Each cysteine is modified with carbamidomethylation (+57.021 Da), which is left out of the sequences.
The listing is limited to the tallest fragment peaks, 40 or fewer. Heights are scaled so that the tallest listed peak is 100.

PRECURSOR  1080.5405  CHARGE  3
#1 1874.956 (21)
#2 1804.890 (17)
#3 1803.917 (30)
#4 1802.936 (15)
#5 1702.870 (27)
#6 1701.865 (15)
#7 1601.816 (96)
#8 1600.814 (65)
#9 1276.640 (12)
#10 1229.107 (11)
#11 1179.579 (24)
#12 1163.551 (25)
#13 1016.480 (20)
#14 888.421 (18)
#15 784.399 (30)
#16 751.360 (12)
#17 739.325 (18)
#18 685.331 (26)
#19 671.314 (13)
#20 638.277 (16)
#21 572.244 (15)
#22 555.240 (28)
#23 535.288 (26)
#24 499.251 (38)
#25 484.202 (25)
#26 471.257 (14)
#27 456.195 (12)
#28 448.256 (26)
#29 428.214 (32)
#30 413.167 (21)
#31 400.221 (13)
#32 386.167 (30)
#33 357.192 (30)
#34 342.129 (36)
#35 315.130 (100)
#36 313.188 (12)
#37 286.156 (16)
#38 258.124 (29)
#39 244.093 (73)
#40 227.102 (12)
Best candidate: DGAAIAWVVPEDAAATTPVQIFGAHTDSPGFK
Estimated confidence: 0.99
Alternative assignments: none close
Chemical formula: C147H219N37O46 | Mass error: +1.9 ppm | Intensity explained: 80% | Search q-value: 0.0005
Fragment annotation:
- y4, 448.256
- y5, 535.288
- y7, 751.360
- y8, 888.421
- y10, 1016.480
- y11, 1163.551
- y12, 1276.640
- y15, 1600.814
- y16, 1701.865
- b3, 244.093
- b4, 315.130
- b5, 428.214
- b6, 499.251
- b7, 685.331
- b8, 784.399
- a5, 400.221
- a6, 471.257
- internal PE, 227.102
- internal AW, 258.124
- internal WV, 286.156
- internal GAAI, 313.188
- internal PED, 342.129
- internal AWV, 357.192
- internal PEDA, 413.167
- internal PEDAA, 484.202
- internal PEDAAA, 555.240
- y15 isotope, 1601.816
- y16 isotope, 1702.870

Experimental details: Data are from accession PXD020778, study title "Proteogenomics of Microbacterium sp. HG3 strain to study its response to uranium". Sample: Microbacterium sp. Conditions of this sample: strain: HG3. The enzyme used for digestion was trypsin. For these measurements the instrument was Q Exactive HF.